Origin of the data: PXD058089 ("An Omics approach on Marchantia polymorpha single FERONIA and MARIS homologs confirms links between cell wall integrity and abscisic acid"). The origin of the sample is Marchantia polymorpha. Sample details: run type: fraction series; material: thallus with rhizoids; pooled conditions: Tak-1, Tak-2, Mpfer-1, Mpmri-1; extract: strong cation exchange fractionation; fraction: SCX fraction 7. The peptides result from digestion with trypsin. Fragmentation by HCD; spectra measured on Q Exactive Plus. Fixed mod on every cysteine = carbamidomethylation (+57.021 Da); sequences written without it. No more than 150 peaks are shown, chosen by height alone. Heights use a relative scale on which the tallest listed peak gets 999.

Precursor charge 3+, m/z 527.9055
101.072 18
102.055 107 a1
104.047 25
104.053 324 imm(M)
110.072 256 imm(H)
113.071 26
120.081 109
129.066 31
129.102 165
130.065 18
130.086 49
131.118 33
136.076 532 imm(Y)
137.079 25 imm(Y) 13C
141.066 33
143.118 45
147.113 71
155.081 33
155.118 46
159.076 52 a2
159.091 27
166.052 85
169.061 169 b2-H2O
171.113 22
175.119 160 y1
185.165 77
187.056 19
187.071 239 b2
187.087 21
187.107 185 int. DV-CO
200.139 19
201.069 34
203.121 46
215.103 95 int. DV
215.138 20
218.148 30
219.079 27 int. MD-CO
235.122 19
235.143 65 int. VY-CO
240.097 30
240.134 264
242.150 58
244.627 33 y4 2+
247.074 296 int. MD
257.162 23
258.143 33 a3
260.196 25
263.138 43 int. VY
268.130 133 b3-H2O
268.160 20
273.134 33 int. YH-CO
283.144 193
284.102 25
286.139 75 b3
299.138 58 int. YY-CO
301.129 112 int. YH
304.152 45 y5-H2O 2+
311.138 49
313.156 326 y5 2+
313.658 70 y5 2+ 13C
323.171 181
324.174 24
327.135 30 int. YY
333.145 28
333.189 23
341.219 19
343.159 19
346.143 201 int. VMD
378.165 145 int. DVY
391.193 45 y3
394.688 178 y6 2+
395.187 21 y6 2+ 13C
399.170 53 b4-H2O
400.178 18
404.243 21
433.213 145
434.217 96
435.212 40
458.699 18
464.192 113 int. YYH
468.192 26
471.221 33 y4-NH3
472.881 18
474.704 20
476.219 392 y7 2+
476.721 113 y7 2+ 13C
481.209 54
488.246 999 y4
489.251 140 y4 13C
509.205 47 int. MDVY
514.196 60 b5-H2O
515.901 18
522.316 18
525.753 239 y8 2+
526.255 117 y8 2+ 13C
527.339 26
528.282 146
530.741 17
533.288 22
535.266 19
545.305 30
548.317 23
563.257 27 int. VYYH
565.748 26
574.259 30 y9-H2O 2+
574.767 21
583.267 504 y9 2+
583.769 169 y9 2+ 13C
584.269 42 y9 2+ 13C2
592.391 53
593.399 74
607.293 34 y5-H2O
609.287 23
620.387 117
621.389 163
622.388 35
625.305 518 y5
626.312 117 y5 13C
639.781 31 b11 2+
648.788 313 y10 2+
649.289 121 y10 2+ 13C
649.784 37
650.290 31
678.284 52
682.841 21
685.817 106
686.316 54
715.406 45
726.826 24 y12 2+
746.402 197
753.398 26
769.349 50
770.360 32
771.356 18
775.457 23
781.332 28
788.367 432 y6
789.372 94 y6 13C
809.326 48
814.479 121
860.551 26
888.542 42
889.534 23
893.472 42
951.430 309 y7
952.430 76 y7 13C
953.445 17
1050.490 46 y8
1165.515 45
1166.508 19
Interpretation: EGVMDVYYHPSER (99%)
Theoretical neutral mass: 1580.6929 Da | Precursor error: +1.1 ppm | Intensity explained: 67% | Measured neutral mass: 1580.695 Da